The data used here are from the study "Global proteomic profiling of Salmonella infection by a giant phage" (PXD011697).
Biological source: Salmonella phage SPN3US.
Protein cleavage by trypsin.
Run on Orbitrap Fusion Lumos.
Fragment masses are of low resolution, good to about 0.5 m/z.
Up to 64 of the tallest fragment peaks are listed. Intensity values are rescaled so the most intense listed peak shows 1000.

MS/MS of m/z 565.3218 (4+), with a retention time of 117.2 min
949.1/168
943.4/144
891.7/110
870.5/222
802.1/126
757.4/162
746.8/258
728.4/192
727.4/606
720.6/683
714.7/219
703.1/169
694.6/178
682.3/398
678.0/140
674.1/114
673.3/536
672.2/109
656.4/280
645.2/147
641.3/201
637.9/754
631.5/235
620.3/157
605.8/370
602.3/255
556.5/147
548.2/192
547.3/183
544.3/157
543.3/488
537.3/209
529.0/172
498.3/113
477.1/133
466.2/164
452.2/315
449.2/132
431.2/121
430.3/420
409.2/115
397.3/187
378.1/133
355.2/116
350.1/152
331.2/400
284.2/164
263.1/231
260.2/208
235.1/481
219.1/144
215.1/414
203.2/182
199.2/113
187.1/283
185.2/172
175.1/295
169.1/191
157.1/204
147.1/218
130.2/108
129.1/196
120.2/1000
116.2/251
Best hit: VDFDADKLKENLE(+14.02)ALLVALK
Probability correct: 70%
Competing matches: VDFDADKLKE(+14.02)NLEALLVALK 10%
These differ only in where the modification sits.
Fragment assignments, taking the likeliest candidate:
F immonium	120.2
y1	147.1
a2	187.1
b2	215.1
y2	260.2
y3	331.2
y4	430.3
y4 13C	431.2
b4	477.1
y5	543.3
y5 13C	544.3
b5	548.2
b6-H2O	645.2
y6	656.4
y12++	678.0
y18+++	682.3
y19+++	720.6
y7	727.4
y7 13C	728.4
b13-H2O++	757.4
b14++	802.1
y8	870.5
y16++	891.7
y17++	949.1